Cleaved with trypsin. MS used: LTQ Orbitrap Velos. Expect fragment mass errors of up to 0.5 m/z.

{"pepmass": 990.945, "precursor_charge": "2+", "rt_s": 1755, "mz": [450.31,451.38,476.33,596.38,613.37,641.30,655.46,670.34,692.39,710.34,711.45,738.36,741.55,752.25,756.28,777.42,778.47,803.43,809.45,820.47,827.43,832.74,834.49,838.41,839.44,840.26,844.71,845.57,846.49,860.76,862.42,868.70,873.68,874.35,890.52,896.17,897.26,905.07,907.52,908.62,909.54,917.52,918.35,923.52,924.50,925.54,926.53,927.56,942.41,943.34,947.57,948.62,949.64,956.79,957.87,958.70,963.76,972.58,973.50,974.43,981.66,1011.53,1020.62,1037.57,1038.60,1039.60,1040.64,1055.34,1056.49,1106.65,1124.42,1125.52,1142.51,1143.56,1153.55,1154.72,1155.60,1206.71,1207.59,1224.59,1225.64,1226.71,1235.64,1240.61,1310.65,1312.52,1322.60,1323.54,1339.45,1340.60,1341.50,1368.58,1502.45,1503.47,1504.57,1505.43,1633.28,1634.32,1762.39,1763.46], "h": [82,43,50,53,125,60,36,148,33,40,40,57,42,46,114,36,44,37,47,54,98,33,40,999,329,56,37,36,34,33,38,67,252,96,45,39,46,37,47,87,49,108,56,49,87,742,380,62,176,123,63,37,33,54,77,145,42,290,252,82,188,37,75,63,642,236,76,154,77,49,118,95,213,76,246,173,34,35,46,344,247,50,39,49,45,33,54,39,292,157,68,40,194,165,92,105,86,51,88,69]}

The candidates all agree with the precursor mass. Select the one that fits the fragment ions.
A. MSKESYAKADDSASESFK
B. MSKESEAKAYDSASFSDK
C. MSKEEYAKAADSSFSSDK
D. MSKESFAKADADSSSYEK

Candidate C.

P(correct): 90%
Lower-ranked matches: FSGWYDADLSPAGHEEAK at M+1 (prob. 5%)
Fragment annotation, assuming the first: 476.33 -> b4 | 670.34 -> y6 | 925.54 -> y17 2+ | 1020.62 -> b9-H2O | 1038.60 -> b9 | 1039.60 -> b9 isotope | 1142.51 -> y11 | 1143.56 -> y11 isotope | 1206.71 -> b11-H2O | 1207.59 -> b11-NH3 | 1224.59 -> b11 | 1225.64 -> b11 isotope